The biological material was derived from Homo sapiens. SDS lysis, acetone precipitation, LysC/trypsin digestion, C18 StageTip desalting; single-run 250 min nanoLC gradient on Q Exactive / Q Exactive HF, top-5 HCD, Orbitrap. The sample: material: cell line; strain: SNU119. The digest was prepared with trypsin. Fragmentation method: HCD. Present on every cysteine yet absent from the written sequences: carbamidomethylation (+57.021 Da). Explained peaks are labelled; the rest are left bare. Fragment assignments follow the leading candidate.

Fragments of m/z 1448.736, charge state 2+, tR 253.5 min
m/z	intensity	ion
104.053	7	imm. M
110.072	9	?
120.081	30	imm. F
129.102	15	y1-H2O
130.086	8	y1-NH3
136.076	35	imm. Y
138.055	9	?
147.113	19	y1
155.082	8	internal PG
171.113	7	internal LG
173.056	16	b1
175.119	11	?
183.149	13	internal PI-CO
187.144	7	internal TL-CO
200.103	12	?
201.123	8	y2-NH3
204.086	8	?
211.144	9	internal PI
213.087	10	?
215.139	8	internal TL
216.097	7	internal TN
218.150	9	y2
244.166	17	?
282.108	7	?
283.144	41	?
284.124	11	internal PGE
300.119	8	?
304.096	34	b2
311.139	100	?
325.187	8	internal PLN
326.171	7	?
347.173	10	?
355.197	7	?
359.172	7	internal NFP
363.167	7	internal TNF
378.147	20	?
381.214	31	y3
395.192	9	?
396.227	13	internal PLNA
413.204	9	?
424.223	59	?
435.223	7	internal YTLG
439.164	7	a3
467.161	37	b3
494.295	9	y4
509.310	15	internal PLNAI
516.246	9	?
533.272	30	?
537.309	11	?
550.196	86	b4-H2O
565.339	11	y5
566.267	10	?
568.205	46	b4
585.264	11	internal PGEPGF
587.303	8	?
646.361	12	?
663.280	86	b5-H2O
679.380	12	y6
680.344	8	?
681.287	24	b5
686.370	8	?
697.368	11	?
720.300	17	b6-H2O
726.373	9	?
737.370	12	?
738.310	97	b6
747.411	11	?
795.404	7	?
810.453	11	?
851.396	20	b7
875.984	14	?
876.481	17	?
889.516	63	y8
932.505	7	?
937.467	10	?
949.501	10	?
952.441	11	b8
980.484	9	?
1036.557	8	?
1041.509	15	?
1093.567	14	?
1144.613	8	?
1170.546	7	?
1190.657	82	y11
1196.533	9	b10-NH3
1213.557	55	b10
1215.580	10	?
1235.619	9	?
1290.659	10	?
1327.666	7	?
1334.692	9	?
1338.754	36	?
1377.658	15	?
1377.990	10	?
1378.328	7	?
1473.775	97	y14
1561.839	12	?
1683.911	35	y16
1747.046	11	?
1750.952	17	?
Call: (carb)-EMYTLGITNFPIPGEPGFPLNAIYAK [almost certain, 99%]
Modifications: carbamylation on the N-terminus; Elemental formula: C136H202N30O38S; Matched intensity: 60%; Backbone bonds with an ion: 18 of 25; Neutral mass: 2895.457 Da; Order taken from the database: N9-F10, P11-I12, P13-E15, P16-F18, P19-L20